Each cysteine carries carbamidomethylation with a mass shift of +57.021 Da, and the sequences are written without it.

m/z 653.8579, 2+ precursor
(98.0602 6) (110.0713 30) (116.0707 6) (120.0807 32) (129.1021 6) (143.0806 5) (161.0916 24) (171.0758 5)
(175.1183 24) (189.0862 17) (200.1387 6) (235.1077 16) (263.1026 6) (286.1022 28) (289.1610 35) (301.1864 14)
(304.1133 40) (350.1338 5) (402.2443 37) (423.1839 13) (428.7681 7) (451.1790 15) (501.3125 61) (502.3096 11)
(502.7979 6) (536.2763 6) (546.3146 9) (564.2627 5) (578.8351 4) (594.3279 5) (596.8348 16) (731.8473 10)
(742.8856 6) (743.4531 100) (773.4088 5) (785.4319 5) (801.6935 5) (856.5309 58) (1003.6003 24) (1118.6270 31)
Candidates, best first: {"TSDFLK(+114.04)VLNR": 0.99}
PTMs: a diglycine remnant of ubiquitin on K6
Chemical formula: C57H95N17O18
Calculated mass: 1305.7041 Da
Share of listed intensity explained: 81%
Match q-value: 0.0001
Source protein: Actin-related protein 2/3 complex subunit 2 (Arpc2, Q9CVB6)
Location: 270-279
Organism: Mus musculus
Order taken from the database: T1-S2
Explained peaks: 175.1183: y1, 289.1610: y2, 402.2443: y3, 501.3125: y4, 743.4531: y5, 856.5309: y6, 428.7681: y6^2, 1003.6003: y7, 502.3096: y7^2, 1118.6270: y8, 189.0862: b2, 304.1133: b3, 451.1790: b4, 564.2627: b5, 594.3279: y9-18^2, 171.0758: b2-18, 286.1022: b3-18, 161.0916: a2, 423.1839: a4, 235.1077: internal-DF-28, 263.1026: internal-DF, 350.1338: internal-SDF, 120.0807: immonium F

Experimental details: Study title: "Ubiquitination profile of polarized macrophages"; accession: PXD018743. Sample species: Mus musculus. enzyme=trypsin. Peptides were fragmented with HCD and the spectra were recorded on Q Exactive.